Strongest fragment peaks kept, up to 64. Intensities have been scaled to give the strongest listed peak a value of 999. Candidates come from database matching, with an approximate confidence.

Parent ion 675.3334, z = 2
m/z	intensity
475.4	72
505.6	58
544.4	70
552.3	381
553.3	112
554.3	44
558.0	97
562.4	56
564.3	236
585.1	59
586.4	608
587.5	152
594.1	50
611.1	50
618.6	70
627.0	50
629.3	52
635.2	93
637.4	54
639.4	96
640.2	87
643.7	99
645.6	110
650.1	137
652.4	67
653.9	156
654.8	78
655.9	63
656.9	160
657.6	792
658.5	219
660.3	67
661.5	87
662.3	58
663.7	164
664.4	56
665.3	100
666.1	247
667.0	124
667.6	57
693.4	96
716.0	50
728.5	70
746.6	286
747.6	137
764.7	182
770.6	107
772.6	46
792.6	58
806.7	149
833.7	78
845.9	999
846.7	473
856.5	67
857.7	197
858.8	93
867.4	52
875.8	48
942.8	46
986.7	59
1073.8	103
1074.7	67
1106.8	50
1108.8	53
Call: EFSESLAPDVQK
Confidence: very high
Other candidates: none found
Modifications: none; Molecular formula: C59H92N14O22; Monoisotopic mass: 1348.6511 Da; Error: +0.9 ppm; Share of listed intensity explained: 40%; Bonds covered: 6 of 11; Neutral mass: 1348.652 Da; Stretches of unproven order: E1-F2, P8-K12
Fragment assignments: y(6) (657.6), y(5) (586.4), a(5) (552.3), b(7)-18 (746.6), y(6)+i (658.5), y(8) (857.7), b(7) (764.7), y(5)+i (587.5), b(7)-18+i (747.6), y(7) (770.6), y(10) (1073.8), b(6) (693.4), y(8)+i (858.8), b(4)-18 (475.4), y(10)+i (1074.7), y(9) (986.7), b(5)-18 (562.4)

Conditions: Taxon: Selaginella moellendorffii. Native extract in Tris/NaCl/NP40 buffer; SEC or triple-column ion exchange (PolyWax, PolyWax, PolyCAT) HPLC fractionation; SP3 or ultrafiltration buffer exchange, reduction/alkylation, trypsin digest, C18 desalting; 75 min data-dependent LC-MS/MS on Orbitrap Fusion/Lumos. The sample: run type: fraction series; material: green tissue; extract: native protein extract, size exclusion chromatography; fraction: SEC fraction 03. Digestion: trypsin. Data were collected on Orbitrap Fusion Lumos. Low-resolution MS/MS; allow 0.5 m/z on fragment masses.